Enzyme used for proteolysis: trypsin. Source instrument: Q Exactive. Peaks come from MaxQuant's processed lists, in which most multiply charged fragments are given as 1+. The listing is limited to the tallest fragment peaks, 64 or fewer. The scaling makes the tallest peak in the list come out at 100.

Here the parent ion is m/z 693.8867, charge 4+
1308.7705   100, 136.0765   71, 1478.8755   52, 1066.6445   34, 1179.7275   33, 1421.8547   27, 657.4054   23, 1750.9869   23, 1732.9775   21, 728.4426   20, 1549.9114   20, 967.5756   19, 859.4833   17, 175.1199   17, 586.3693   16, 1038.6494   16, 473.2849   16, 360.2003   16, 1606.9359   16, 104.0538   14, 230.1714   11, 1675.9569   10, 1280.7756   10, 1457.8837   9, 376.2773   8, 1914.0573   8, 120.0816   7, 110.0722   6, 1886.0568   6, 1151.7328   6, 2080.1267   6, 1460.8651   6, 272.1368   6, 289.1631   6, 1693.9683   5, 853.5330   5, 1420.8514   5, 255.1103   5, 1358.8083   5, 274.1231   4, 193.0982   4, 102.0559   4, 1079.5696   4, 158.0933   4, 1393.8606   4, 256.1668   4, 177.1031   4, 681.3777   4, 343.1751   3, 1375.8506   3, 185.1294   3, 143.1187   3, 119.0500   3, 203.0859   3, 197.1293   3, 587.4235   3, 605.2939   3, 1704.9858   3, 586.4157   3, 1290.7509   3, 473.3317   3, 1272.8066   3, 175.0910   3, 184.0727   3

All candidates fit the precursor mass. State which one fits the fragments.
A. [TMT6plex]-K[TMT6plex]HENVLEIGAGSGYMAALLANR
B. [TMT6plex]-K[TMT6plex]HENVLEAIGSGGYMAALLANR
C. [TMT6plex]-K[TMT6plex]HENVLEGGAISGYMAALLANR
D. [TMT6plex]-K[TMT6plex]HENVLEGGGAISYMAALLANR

The answer is A. Matched b and y ions: 22 for A, 19 for B, 19 for C and 16 for D.

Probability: 99%
Fragment matches: 102.0559 = E immonium, 104.0538 = M immonium, 110.0722 = H immonium, 136.0765 = Y immonium, 158.0933 = y1-NH3+, 175.0910 = int(MA-CO), 175.1199 = y1+, 185.1294 = int(AL), 203.0859 = int(MA), 230.1714 = tag ion, 256.1668 = int(AAL), 272.1368 = y2-NH3+, 274.1231 = int(MAA), 289.1631 = y2+, 343.1751 = y3-NH3+, 360.2003 = y3+, 473.2849 = y4+, 586.3693 = y5+, 587.4235 = b1+, 657.4054 = y6+, 728.4426 = y7+, 853.5330 = b3+, 859.4833 = y8+, 967.5756 = b4+, 1038.6494 = a5+, 1066.6445 = b5+, 1079.5696 = y10+, 1151.7328 = a6+, 1179.7275 = b6+, 1280.7756 = a7+, 1290.7509 = b7-H2O+, 1308.7705 = b7+, 1393.8606 = a8+, 1421.8547 = b8+, 1460.8651 = b9-H2O+, 1478.8755 = b9+, 1549.9114 = b10+, 1606.9359 = b11+, 1675.9569 = b12-H2O+, 1693.9683 = b12+, 1732.9775 = b13-H2O+, 1750.9869 = b13+, 1886.0568 = a14+, 1914.0573 = b14+